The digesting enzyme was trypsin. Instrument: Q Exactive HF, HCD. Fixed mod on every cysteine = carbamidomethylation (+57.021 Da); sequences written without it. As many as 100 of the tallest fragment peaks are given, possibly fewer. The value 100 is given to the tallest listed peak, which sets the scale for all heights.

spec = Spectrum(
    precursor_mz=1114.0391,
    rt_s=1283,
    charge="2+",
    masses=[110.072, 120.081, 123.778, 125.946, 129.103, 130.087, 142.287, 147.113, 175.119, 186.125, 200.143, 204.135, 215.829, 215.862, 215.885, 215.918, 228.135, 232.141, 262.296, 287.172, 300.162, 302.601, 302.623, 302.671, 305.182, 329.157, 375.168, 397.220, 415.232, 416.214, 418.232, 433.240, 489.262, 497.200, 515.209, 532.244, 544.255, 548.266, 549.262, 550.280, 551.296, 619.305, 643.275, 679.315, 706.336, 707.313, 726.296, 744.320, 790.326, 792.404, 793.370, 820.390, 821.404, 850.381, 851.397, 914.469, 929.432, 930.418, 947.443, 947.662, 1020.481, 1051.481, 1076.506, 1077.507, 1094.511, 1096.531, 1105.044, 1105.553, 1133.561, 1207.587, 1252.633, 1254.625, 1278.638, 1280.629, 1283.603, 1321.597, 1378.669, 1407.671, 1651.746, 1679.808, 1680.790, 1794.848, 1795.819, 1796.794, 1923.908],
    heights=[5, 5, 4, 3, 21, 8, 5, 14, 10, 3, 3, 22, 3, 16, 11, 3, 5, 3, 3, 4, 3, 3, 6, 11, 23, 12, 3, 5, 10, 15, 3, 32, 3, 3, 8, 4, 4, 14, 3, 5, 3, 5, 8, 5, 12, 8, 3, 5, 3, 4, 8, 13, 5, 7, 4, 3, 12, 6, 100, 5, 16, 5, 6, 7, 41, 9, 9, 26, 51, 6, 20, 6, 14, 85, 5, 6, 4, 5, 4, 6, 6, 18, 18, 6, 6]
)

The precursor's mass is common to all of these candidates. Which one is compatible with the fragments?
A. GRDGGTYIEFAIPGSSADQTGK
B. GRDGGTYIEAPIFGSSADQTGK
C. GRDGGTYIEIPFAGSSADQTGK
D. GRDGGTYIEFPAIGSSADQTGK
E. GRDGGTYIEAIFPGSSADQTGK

The answer is E, GRDGGTYIEAIFPGSSADQTGK. Ion types: b and y; matched: 19 for A, 19 for B, 17 for C, 17 for D and 23 for E.

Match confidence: almost certain, 99%
Annotated peaks:
- y1, 147.113
- y2, 204.135
- y3, 305.182
- y4, 433.240
- y5, 548.266
- y6, 619.305
- y7, 706.336
- y8, 793.370
- y9, 850.381
- y10, 947.443
- y11, 1094.511
- y12, 1207.587
- y13, 1278.638
- y14, 1407.671
- b3, 329.157
- b6, 544.255
- b7, 707.313
- b8, 820.390
- b10, 1020.481
- b11, 1133.561
- b12, 1280.629
- b17, 1679.808
- b18, 1794.848
- y1-H2O, 129.103
- y1-NH3, 130.087
- y2-H2O, 186.125
- y3-H2O, 287.172
- y4-H2O, 415.232
- y4-NH3, 416.214
- y10-H2O, 929.432
- y10-NH3, 930.418
- y11-H2O, 1076.506
- a7, 679.315
- a8, 792.404
- a12, 1252.633
- prec-H2O^2, 1105.044
- internal-PGSSAD, 515.209
- Imm-F, 120.081
- y11-H2O iso1, 1077.507